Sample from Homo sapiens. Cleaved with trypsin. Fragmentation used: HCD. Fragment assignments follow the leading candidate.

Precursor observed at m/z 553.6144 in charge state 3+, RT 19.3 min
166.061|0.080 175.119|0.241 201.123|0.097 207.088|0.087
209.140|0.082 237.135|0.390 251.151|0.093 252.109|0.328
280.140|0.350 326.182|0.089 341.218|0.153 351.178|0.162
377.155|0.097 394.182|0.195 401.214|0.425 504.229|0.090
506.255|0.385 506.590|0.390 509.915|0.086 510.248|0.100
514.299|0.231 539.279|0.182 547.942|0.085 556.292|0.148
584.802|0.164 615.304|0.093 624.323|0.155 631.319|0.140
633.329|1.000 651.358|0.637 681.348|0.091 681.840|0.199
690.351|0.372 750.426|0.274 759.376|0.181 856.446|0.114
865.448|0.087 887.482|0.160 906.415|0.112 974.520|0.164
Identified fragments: [(175.12, "y1 +R"), (401.21, "y3 +PE"), (514.30, "y4 +L"), (651.36, "y5 +H"), (326.18, "y5^2"), (750.43, "y6 +V"), (887.48, "y7 +H"), (974.52, "y8 +S"), (556.29, "y9^2 +H"), (584.80, "y10^2 +G"), (633.33, "y11^2 +P"), (690.35, "y12^2 +N"), (506.26, "y13^3 +H"), (280.14, "b2 +[+43.0058]-VH"), (394.18, "b3 +N"), (624.32, "y11-H2O^2"), (681.35, "y12-H2O^2"), (681.84, "y12-NH3^2"), (377.16, "b3-NH3"), (547.94, "prec-NH3^3"), (209.14, "HV-CO internal"), (237.14, "HV internal"), (251.15, "HL internal"), (252.11, "HN internal"), (615.30, "PGHSHV internal"), (506.59, "y13^3+i")]
Likeliest peptide: [+43.0058]-VHNPGHSHVHLPER
Estimated confidence: almost certain
Modified residues: carbamylation on the N-terminus; Mass error: +1.7 ppm; Protein: Zinc transporter ZIP10 (SLC39A10, Q9ULF5); Position in protein: 272-285; Observed mass: 1657.821 Da; Order taken from the database: P12-E13